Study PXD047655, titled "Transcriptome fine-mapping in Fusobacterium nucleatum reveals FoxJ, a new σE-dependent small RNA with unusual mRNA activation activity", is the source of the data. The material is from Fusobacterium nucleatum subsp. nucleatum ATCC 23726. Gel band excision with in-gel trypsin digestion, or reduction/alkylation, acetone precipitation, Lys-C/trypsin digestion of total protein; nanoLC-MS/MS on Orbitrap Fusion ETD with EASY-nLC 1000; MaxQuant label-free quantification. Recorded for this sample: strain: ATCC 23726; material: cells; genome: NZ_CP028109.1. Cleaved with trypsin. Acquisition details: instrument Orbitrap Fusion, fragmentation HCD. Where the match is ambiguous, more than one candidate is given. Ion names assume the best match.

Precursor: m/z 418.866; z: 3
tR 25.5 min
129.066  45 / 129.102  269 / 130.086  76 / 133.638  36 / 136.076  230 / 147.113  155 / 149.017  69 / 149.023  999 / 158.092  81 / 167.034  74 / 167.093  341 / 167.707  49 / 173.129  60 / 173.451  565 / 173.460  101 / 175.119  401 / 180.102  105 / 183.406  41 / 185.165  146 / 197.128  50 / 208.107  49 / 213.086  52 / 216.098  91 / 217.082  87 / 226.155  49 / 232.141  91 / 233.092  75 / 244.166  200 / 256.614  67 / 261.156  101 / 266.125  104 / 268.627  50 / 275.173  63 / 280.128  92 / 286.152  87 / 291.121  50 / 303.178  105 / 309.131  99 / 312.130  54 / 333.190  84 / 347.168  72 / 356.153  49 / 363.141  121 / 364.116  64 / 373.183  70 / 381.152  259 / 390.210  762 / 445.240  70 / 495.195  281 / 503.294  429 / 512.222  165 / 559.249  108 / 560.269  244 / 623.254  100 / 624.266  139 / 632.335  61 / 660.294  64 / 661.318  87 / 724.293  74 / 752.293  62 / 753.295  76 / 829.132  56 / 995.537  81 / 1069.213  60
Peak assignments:
ion	m/z
y1	175.119
y2	303.178
y3	390.210
y4	503.294
y5	632.335
b3	381.152
b4	495.195
b5	623.254
b5++	312.130
b6	752.293
y1-NH3	158.092
y2-NH3	286.152
y3-NH3	373.183
b3-H2O	363.141
Ranking: {"DAH[Carbamidomethyl]NQELSQR": "65%", "[Carbamidomethyl]-DAHNQELSQR": "5%", "anything else": "30%"}